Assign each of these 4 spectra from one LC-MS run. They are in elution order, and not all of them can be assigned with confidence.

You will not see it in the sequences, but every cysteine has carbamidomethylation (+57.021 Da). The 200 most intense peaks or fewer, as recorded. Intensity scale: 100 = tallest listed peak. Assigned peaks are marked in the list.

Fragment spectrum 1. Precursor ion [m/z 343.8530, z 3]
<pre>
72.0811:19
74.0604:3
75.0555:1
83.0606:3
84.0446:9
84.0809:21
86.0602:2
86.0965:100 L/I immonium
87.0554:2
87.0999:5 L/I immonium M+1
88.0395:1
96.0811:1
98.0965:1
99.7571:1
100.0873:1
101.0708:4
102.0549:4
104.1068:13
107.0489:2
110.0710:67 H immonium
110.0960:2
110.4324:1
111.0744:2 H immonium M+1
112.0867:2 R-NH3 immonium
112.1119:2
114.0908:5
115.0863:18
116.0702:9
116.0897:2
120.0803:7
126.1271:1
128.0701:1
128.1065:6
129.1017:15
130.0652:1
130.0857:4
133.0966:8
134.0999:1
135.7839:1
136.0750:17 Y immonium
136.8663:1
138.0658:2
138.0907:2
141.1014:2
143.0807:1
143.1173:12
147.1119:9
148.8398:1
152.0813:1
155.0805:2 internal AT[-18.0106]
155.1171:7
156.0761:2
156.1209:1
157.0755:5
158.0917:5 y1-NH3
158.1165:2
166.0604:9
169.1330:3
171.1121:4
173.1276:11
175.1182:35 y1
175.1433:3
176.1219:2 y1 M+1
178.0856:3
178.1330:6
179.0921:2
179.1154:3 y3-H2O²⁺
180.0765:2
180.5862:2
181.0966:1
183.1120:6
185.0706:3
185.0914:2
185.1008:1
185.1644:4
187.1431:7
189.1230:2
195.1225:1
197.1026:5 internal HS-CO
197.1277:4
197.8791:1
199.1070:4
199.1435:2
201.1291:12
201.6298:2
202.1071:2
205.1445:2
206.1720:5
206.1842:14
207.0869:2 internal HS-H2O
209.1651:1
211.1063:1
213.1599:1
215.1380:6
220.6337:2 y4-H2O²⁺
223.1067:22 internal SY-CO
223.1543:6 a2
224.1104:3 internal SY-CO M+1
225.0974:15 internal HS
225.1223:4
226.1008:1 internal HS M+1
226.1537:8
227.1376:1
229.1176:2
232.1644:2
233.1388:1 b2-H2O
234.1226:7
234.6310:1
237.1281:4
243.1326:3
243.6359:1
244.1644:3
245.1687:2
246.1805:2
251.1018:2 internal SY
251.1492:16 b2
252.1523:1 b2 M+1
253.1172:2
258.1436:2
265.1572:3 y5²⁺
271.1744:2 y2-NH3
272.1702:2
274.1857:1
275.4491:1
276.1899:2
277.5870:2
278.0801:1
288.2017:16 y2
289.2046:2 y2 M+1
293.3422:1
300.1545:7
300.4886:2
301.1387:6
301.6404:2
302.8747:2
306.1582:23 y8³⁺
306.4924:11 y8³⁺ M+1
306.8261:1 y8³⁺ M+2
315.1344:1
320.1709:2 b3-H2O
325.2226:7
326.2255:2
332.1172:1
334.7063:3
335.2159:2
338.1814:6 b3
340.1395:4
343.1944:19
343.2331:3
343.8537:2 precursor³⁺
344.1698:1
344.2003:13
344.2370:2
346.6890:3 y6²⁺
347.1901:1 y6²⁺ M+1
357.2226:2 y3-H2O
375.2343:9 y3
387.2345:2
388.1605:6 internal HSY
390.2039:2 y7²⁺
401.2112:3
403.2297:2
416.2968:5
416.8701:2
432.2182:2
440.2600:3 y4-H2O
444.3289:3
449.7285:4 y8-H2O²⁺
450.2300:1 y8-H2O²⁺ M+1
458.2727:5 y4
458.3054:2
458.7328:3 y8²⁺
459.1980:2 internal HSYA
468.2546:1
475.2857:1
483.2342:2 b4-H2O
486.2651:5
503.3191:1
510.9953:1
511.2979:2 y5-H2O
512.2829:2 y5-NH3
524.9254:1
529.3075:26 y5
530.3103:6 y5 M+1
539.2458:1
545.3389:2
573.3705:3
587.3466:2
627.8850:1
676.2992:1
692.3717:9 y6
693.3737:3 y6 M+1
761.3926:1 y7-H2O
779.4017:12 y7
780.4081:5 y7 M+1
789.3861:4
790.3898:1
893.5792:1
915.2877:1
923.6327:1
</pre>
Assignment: LHSYAT[-18.0106]SIR
Probability correct: 0.80
Lower-ranked matches: LHSYATS[-18.0106]IR, 0.10
Positional isomers that this scan does not fully resolve.

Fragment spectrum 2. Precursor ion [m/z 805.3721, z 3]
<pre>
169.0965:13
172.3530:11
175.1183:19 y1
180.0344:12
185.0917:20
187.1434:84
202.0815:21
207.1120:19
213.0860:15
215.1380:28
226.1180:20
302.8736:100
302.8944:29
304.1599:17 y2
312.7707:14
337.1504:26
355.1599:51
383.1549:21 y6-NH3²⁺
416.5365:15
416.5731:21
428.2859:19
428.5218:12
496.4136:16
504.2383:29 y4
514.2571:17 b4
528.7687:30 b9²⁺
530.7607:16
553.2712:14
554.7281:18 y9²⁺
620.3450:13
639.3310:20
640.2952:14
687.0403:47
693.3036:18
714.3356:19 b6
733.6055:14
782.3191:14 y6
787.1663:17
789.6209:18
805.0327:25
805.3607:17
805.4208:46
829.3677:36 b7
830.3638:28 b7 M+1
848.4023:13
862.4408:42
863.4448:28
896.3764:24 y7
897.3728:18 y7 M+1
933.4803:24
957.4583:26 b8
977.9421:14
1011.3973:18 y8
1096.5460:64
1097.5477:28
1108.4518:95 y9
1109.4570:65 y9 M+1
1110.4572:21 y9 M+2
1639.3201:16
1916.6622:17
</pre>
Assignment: IREDAEDKVTFPDNYDAEER at M+2
Probability correct: 0.99
Lower-ranked matches: n/a
Elemental formula: C102H154N28O40 | Backbone bonds with an ion: 12 of 19 | Residues the ladder does not order: I1-D4, A5-E6, T10-F11, Y15-D16, A17-E18

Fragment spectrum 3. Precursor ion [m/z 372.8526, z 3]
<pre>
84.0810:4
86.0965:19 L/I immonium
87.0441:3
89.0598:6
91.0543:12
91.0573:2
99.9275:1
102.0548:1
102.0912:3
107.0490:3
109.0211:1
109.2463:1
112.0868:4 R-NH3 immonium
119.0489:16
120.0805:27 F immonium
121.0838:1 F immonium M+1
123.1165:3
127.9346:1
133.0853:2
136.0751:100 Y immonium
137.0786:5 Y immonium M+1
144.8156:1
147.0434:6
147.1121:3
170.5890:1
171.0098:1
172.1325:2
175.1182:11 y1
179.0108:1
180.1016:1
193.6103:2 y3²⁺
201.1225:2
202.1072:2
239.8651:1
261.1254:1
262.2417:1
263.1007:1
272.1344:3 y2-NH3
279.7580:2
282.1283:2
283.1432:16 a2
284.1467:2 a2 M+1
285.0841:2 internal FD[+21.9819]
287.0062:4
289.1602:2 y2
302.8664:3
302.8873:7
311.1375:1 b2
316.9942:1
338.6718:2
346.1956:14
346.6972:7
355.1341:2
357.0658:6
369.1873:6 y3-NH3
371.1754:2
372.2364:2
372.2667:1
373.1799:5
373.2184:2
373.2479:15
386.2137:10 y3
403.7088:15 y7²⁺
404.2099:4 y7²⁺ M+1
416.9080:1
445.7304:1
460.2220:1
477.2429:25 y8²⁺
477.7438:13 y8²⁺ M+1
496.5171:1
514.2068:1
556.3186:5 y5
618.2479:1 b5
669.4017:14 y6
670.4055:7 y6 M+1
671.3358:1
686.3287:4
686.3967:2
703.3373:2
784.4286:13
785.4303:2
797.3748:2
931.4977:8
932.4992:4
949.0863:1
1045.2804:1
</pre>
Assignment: YFDLGLPNR with a sodium ion in place of a proton (+21.982 Da); the site is not settled
Probability correct: 0.90
Lower-ranked matches: n/a

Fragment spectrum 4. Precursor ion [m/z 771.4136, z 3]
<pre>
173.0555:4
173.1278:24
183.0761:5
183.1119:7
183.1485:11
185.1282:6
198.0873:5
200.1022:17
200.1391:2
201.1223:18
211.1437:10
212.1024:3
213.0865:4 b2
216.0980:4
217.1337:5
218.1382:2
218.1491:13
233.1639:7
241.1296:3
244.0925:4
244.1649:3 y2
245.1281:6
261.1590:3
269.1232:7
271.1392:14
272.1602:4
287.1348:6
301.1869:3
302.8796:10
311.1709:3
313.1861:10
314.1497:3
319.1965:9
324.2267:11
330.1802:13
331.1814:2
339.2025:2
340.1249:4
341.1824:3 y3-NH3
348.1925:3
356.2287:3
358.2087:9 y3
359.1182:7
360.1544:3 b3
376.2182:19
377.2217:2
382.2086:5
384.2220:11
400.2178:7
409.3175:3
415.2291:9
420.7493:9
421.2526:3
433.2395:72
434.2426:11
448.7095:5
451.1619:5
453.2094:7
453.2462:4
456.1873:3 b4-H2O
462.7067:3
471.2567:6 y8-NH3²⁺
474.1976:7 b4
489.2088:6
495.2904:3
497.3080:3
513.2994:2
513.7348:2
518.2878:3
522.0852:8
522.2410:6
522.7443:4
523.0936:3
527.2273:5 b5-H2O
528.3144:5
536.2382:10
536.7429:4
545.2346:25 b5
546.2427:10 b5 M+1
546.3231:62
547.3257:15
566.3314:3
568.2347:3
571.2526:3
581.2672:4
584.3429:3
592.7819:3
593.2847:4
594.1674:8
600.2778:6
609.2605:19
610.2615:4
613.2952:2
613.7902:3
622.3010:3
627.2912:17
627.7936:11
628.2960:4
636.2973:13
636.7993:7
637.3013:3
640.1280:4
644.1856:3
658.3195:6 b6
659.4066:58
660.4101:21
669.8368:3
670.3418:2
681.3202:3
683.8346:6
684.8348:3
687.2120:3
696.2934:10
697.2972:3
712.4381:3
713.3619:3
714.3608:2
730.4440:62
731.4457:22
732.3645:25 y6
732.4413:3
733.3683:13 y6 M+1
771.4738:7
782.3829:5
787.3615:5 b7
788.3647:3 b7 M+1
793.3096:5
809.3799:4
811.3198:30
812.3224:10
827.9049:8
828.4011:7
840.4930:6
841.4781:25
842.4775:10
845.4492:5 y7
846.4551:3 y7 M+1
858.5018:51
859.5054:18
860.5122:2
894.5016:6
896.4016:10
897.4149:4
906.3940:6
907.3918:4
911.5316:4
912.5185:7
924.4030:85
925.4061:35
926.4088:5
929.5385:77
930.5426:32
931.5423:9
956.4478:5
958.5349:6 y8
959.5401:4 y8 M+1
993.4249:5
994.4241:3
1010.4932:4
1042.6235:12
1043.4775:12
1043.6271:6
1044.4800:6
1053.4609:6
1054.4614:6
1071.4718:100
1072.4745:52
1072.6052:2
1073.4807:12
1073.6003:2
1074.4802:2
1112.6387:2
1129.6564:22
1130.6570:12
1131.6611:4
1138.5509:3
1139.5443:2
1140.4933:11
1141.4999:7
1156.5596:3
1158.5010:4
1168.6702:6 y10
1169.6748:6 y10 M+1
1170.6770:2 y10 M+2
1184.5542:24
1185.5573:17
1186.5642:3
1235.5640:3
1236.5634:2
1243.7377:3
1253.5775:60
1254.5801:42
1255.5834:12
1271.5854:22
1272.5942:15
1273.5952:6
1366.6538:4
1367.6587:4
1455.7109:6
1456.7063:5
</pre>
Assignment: [+26.0157]-EGFNALEPFLPILIPNYNPK
Probability correct: 0.40
Lower-ranked matches: n/a

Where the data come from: Organism: Mus musculus. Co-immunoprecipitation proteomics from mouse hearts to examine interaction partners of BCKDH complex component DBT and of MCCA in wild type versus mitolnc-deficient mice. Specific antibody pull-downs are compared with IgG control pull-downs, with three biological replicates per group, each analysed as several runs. Recorded for this sample: genotype: wild type; treatment: anti-MCCA antibody pull-down. The peptides come from proteins digested with trypsin. Recorded with HCD fragmentation (instrument: Q Exactive).